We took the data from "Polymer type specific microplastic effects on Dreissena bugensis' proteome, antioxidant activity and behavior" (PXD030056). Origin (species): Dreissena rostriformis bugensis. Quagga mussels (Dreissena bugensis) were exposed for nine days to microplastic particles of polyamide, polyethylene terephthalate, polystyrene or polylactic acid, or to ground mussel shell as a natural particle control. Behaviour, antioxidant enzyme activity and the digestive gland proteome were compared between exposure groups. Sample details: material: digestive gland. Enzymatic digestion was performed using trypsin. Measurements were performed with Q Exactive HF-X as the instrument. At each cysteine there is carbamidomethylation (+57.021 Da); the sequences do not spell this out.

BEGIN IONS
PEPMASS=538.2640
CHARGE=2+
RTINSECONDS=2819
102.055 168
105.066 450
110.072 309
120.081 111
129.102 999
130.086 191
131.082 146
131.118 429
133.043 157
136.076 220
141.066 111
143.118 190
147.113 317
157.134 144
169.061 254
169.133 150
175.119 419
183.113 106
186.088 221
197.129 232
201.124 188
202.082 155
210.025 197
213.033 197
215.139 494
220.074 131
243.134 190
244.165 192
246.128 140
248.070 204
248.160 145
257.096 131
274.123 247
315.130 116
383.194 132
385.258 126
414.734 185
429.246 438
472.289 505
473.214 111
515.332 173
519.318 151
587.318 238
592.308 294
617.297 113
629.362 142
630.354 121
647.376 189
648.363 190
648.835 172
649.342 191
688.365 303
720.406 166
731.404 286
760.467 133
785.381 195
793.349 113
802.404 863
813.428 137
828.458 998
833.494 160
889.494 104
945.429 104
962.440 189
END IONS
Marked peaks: 175.12 y1 | 385.26 y3 | 472.29 y4 | 587.32 y5 | 688.37 y6 | 802.40 y7 | 962.44 y8 | 274.12 b2 | 785.38 y7-NH3 | 473.21 y8-NH3++ | 246.13 a2 | 133.04 imm(C(cam))
Assignment: LCNTDSPLR 99%
PTMs: only the fixed ones | Formula: C43H74N14O16S | Precursor error: +0.6 ppm | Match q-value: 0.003 | Cleavage: one end was not made by the enzyme | Order taken from the database: P7-L8